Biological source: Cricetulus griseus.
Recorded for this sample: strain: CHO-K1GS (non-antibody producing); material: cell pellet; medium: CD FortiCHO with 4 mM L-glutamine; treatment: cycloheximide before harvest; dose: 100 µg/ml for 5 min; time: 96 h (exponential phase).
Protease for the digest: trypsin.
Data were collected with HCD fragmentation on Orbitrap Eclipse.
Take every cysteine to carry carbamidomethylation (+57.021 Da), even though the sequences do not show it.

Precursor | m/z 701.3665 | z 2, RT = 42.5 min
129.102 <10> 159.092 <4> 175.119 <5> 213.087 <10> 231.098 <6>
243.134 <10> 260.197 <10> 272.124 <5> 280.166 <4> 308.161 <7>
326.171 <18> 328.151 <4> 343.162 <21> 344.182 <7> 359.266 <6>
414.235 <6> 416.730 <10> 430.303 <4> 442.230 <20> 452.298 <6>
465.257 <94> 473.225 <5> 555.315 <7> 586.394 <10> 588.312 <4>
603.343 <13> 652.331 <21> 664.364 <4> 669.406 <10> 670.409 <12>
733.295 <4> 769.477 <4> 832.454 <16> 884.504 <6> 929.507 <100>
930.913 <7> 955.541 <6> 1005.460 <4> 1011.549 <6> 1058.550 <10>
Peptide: ETLEPPASTVTTR
Match probability: 0.99
Calculated monoisotopic mass: 1400.7147 Da; Share of listed intensity explained: 57%; Bond coverage: 6 of 12; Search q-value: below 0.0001; Source protein: Mitochondrial antiviral-signaling protein (Mavs, A0A9J7G5L5); Location: 364-376; Measured neutral mass: 1400.718 Da; Order not fixed by the main ion series: E1-T2, P6-A7, S8-T12
Marked peaks:
- 175.119: y(1)
- 213.087: b(2)-18
- 231.098: b(2)
- 243.134: internal LE
- 326.171: b(3)-18
- 344.182: b(3)
- 416.730: y(8)(2+)
- 465.257: y(9)(2+)
- 473.225: b(4)
- 664.364: y(6)
- 832.454: y(8)
- 929.507: y(9)
- 1058.550: y(10)